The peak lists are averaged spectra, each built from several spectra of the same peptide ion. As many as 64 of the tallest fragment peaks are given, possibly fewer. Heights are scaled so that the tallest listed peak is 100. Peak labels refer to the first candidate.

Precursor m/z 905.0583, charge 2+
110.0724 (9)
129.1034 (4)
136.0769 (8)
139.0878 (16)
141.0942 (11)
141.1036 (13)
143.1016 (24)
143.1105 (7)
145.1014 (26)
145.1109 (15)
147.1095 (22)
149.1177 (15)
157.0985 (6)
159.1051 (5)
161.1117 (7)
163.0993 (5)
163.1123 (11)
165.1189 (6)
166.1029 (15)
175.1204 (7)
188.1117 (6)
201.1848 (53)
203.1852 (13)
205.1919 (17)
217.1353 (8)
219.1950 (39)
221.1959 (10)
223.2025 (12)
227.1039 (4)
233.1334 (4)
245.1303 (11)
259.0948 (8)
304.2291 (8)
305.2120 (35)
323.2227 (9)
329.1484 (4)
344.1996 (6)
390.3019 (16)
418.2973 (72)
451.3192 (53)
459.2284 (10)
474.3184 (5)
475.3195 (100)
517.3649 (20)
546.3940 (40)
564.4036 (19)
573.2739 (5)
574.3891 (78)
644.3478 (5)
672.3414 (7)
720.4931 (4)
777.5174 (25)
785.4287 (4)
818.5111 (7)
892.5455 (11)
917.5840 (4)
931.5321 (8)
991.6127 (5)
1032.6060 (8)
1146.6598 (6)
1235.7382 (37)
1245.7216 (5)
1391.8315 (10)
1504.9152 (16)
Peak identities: 451.3192 (y1 +K[iTRAQ8plex]), 564.4036 (y2 +I), 720.4931 (y4 +GV), 777.5174 (y5 +G), 892.5455 (y6 +D), 991.6127 (y7 +V), 1235.7382 (y9 +PF), 1391.8315 (y11 +GV), 418.2973 (b1 +[iTRAQ8plex]-I), 475.3195 (b2 +G), 574.3891 (b3 +V), 818.5111 (b5 +PF), 917.5840 (b6 +V), 1032.6060 (b7 +D), 1146.6598 (b9 +GG), 1245.7216 (b10 +V), 390.3019 (a1), 546.3940 (a3), 129.1034 (int(GV-CO)), 157.0985 (int(GV)), 217.1353 (int(PF-CO)), 245.1303 (int(PF)), 329.1484 (int(VDGG)), 344.1996 (int(VPF)), 459.2284 (int(PFVD)), 573.2739 (int(PFVDGG)), 305.2120 (tag ion)
Candidate: [iTRAQ8plex]-IGVPFVDGGVIK[iTRAQ8plex]
Match confidence: 99%
Mods: an iTRAQ 8-plex tag on the N-terminus and an iTRAQ 8-plex tag on K12
Bond coverage: 10 of 11
Source protein: Large ribosomal subunit protein bL21 (rplU, P0AG48)
Species: Escherichia coli

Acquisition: Species of origin: Escherichia coli. The technique used to fragment the peptides was HCD.